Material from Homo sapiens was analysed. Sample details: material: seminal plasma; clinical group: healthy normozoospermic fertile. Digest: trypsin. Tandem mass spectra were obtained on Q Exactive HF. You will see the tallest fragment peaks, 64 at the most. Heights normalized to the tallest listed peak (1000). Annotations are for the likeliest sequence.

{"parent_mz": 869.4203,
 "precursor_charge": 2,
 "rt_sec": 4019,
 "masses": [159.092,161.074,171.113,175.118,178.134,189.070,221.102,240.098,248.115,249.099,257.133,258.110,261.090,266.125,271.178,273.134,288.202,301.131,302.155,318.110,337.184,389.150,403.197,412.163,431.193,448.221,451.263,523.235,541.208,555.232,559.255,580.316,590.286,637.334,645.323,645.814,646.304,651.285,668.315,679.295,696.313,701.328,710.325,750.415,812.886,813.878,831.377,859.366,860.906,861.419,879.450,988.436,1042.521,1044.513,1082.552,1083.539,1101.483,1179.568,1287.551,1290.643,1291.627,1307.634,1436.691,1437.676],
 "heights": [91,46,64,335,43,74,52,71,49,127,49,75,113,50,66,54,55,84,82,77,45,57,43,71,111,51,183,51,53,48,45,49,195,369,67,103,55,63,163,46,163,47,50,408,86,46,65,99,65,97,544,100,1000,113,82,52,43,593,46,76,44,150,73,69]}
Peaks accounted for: y8 at 1042.521 | y9 at 1179.568 | y7 at 879.450 | y6 at 750.415 | y5 at 637.334 | y1 at 175.118 | y9++ at 590.286 | y3 at 451.263 | a6 at 668.315 | b6 at 696.313 | y10 at 1307.634 | int. ME at 261.090 | b4 at 431.193 | y10-NH3++ at 645.814 | b8 at 988.436 | b7 at 859.366 | y13++ at 812.886 | int. HY at 301.131 | b3 at 302.155 | int. GME at 318.110 | int. EQ at 258.110 | int. GM at 189.070 | y11 at 1436.691 | int. EQ-H2O at 240.098 | y10-H2O++ at 645.323 | y2-NH3 at 271.178 | precursor-NH3++ at 860.906 | a7 at 831.377 | b2 at 171.113 | int. MEQ at 389.150 | y2 at 288.202 | int. HY-CO at 273.134 | y11-NH3++ at 710.325 | int. QH at 266.125 | y4 at 580.316 | b11 at 1287.551 | int. GM-CO at 161.074 | b6-NH3 at 679.295 | b5 at 559.255 | a4 at 403.197 | b9 at 1101.483
Putative peptide: LGMEQHYELGEYIR (0.99)
Elemental formula: C77H116N20O24S; Intensity explained: 81%; Cleavages seen: 13 of 13; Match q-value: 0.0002; Taxon: Homo sapiens; Residues the ladder does not order: none